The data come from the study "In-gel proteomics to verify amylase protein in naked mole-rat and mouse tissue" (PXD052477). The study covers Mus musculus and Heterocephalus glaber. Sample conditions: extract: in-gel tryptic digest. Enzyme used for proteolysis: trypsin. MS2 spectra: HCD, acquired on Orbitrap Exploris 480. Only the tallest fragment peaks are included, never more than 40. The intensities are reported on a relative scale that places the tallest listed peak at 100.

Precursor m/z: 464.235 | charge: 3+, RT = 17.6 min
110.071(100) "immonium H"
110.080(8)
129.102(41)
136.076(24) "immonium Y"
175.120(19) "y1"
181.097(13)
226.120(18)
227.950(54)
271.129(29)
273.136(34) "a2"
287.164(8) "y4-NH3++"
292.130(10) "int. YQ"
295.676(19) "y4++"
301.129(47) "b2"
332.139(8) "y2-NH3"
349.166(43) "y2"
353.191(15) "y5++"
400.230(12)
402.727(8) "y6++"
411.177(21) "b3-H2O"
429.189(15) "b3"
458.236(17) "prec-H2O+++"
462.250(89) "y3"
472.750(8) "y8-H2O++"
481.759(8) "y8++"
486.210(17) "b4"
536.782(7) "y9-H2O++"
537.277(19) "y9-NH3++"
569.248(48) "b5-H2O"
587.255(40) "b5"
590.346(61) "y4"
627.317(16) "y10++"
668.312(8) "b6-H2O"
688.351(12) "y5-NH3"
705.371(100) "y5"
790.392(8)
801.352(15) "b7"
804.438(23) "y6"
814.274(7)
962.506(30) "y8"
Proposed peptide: HYQGTVDKLC[+71.0371]R
Confidence: strong
Alternatives: none found
Modified residues: propionamide on C10 | Explained intensity: 82% | Measured neutral mass: 1389.683 Da